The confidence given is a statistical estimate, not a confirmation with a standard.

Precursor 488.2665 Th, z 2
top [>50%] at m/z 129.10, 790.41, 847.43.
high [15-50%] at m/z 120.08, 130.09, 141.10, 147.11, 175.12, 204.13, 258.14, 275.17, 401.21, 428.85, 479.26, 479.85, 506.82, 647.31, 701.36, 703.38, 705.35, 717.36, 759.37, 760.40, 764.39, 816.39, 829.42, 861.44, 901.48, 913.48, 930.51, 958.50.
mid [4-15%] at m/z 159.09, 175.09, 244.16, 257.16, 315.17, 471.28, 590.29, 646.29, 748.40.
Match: K[+57.0215]SLWEQK [25%]; alternatively [+57.0215]-KSLWEQK [25%]; alternatively KSLWE[+57.0215]QK [20%]; alternatively something unlisted [30%]
Precursor neutral mass: 974.518 Da
Matched peaks for the first candidate: 129.10 y1-H2O, 790.41 y6, 701.36 b5, 147.11 y1, 258.14 y2-NH3, 703.38 y5, 130.09 y1-NH3, 275.17 y2, 479.26 p-H2O++, 829.42 b6, 257.16 y2-H2O, 590.29 y4, 159.09 W immonium

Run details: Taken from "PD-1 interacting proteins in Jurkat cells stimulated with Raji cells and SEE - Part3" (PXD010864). The material is from Homo sapiens. Sample details: strain: Jurkat T cells with Raji B cells; material: cell lysate; extract: Strep-Tactin affinity purification of PD-1 complexes. For digestion, trypsin was used. Run on Orbitrap Fusion Lumos. Processing: isotope clusters collapsed and converted to charge 1; other peaks left as measured.